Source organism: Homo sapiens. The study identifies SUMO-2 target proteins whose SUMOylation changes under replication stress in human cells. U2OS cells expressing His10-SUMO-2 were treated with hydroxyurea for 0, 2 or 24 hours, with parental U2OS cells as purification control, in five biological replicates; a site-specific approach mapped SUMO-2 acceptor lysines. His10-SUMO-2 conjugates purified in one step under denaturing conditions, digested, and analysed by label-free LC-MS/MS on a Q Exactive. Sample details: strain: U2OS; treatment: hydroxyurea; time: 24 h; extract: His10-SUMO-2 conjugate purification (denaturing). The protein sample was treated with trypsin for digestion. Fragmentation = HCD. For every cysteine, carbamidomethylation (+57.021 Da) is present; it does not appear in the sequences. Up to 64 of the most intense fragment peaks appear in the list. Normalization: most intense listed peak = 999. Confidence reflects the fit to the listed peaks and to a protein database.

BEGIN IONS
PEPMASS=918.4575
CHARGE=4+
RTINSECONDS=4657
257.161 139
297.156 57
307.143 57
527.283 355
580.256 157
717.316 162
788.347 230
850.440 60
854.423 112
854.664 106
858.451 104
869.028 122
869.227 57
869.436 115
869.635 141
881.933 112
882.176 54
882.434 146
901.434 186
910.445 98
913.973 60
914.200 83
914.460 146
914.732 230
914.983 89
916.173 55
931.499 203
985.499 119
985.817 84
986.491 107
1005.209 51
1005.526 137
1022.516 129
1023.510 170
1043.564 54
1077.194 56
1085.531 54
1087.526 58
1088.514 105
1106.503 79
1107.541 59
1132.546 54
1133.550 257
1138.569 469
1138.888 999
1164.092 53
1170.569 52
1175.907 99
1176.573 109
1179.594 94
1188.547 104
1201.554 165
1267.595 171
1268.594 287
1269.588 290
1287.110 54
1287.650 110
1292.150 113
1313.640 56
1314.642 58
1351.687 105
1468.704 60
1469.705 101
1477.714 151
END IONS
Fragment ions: b2 257.161, y2 307.143, y4 580.256, y5 717.316, y6 788.347, b16-NH3 2+ 882.434, y7 901.434, y27 3+ 1077.194, y8 1087.526, y29 3+ 1138.569, y9 1201.554, b23 2+ 1292.150, y10 1314.642
Top candidate: KQPSYIGGHEGLELRDYQLNGLNWLAHSWCK picked at isotope +1, highly likely
Modifications: only the fixed ones | Elemental formula: C165H245N47O47S | Monoisotopic mass: 3668.7947 Da | Matched intensity: 23% | Backbone bonds with an ion: 10 of 30 | Source protein: Chromodomain-helicase-DNA-binding protein 1 (CHD1, O14646) | Neutral mass: 3669.801 Da (M+1 peak) | Order taken from the database: K1-Q2, P3-S4, Y5-G21, S28-W29, C30-K31